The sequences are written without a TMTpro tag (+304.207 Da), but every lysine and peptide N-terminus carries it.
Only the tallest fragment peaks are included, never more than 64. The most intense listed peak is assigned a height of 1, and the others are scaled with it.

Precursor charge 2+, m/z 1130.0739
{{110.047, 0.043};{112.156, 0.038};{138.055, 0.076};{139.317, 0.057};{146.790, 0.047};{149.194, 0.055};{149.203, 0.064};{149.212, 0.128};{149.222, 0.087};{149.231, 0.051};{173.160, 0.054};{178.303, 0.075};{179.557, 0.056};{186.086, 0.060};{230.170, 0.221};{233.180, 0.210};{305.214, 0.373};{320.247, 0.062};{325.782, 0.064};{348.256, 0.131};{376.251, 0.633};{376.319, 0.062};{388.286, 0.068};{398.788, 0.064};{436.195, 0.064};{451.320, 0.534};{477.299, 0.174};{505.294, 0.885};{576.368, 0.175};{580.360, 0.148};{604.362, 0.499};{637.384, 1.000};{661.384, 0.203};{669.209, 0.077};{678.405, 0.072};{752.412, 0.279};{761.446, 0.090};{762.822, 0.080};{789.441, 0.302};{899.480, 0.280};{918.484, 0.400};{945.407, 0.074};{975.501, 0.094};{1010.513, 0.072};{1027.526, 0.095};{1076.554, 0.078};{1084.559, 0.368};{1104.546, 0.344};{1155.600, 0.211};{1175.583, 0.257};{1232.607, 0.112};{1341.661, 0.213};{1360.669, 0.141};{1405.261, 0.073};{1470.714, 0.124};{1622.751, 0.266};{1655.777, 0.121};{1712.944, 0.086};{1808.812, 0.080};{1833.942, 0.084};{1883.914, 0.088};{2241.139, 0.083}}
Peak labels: 451.320 = y1 | 580.360 = y2 | 637.384 = y3 | 752.412 = y4 | 899.480 = y5 | 1084.559 = y7 | 1155.600 = y8 | 1341.661 = y10 | 1470.714 = y11 | 1655.777 = y13 | 376.251 = b1 | 505.294 = b2 | 604.362 = b3 | 661.384 = b4 | 789.441 = b5 | 918.484 = b6 | 975.501 = b7 | 1104.546 = b8 | 1175.583 = b9 | 1232.607 = b10 | 1360.669 = b11 | 1622.751 = b13 | 1808.812 = b15 | 1010.513 = y6-NH3 | 348.256 = a1 | 477.299 = a2 | 576.368 = a3 | 761.446 = a5 | 1076.554 = a8 | 186.086 = int GQ | 305.214 = whole tag
First choice: AEVGQEGEAGQFDGEK
Assignment confidence: confident, 99%
PTMs: only the fixed ones; Elemental formula: C84[13C]14H153N21[15N]4O35; Monoisotopic mass: 2258.1312 Da; Share of listed intensity explained: 78%; Backbone bonds with an ion: 15 of 15; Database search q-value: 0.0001; Organism: Mus musculus; Stretches of unproven order: none

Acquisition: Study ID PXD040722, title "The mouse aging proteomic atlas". Organism(s): Mus musculus. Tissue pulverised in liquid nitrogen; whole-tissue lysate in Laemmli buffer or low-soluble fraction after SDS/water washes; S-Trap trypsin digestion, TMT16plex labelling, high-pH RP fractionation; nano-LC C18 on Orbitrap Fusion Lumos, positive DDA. Sample details: strain: C57BL/6J; genotype: wild type; mixed in run: ages 6, 15, 24 and 30 months. Proteolytic enzyme: trypsin. Instrument for these spectra: Orbitrap Fusion Lumos.